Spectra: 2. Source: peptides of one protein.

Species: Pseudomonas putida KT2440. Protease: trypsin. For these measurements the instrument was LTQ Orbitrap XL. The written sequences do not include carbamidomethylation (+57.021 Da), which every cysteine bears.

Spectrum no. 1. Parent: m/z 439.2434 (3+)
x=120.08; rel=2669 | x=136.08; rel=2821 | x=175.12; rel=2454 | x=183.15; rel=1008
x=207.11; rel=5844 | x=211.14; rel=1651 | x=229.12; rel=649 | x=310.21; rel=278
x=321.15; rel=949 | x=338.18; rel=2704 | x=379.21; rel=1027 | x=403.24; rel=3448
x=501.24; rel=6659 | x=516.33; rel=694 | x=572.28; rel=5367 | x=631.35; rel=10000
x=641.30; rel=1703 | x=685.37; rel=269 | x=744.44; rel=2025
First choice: RFVLDLAYYR (0.99)
Annotated peaks:
x=120.08; rel=2669; label=imm F | x=136.08; rel=2821; label=imm Y | x=175.12; rel=2454; label=y1 | x=183.15; rel=1008; label=?
x=207.11; rel=5844; label=? | x=211.14; rel=1651; label=? | x=229.12; rel=649; label=internal LD | x=310.21; rel=278; label=?
x=321.15; rel=949; label=y2-NH3 | x=338.18; rel=2704; label=y2 | x=379.21; rel=1027; label=? | x=403.24; rel=3448; label=b3
x=501.24; rel=6659; label=y3 | x=516.33; rel=694; label=b4 | x=572.28; rel=5367; label=y4 | x=631.35; rel=10000; label=b5
x=641.30; rel=1703; label=? | x=685.37; rel=269; label=y5 | x=744.44; rel=2025; label=b6

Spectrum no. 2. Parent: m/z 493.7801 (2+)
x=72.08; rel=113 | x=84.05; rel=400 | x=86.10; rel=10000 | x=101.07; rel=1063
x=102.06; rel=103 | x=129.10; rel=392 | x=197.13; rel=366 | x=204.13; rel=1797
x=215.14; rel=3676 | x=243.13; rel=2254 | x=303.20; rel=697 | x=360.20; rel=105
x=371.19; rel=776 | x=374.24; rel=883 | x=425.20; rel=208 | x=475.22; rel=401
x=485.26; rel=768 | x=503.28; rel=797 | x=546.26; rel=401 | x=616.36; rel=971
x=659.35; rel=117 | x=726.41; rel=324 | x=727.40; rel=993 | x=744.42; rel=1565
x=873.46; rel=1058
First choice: IEQLEAVGK (0.99)
Annotated peaks:
x=72.08; rel=113; label=imm V | x=84.05; rel=400; label=imm E-H2O | x=86.10; rel=10000; label=imm L/I | x=101.07; rel=1063; label=imm Q
x=102.06; rel=103; label=imm E | x=129.10; rel=392; label=y1-H2O | x=197.13; rel=366; label=? | x=204.13; rel=1797; label=y2
x=215.14; rel=3676; label=a2 | x=243.13; rel=2254; label=b2 | x=303.20; rel=697; label=y3 | x=360.20; rel=105; label=?
x=371.19; rel=776; label=b3 | x=374.24; rel=883; label=y4 | x=425.20; rel=208; label=? | x=475.22; rel=401; label=?
x=485.26; rel=768; label=prec-NH3²⁺ | x=503.28; rel=797; label=y5 | x=546.26; rel=401; label=? | x=616.36; rel=971; label=y6
x=659.35; rel=117; label=? | x=726.41; rel=324; label=y7-H2O | x=727.40; rel=993; label=y7-NH3 | x=744.42; rel=1565; label=y7
x=873.46; rel=1058; label=y8
Probable co-eluting peptide: QSLLADANR [z=2] - y3 360.20, y4 475.22, y5 546.26, y6 659.35

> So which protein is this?
Glycosyl transferase (PP_1786, Q88LZ0).

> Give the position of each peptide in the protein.
RFVLDLAYYR (34-43), IEQLEAVGK (404-412).

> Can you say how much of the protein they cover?
Of 1147 residues, they cover 19 (2%).